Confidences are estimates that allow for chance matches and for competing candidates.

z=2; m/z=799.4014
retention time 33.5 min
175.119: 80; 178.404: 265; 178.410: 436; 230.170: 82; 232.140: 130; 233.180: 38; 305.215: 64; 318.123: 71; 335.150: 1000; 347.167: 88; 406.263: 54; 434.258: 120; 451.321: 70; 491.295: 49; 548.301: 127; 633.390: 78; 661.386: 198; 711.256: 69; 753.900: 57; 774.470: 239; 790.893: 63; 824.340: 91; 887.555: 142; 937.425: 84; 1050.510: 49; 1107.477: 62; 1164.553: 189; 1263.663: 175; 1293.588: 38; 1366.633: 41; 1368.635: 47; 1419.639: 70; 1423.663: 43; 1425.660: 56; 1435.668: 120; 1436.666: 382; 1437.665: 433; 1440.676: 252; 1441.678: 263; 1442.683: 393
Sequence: [TMTpro]-ENILLC[Carbamidomethyl]TDC[Carbamidomethyl]R
Certainty: confident
Mass error: -2.6 ppm | Cleavages seen: 7 of 9
Ions assigned: 335.150 = y_2, 774.470 = b_4, 661.386 = b_3, 1164.553 = y_9, 1263.663 = b_8, 887.555 = b_5, 548.301 = b_2, 434.258 = b_1, 824.340 = y_6, 937.425 = y_7, 175.119 = y_1, 633.390 = a_3, 318.123 = y_2-NH3, 711.256 = y_5, 305.215 = whole tag, 790.893 = p-NH3++, 406.263 = a_1, 1050.510 = y_8

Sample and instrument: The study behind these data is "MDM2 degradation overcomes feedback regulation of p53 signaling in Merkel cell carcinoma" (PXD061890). The biological material was derived from Homo sapiens. enzyme=trypsin. MS2 spectra: HCD, acquired on Orbitrap Fusion Lumos.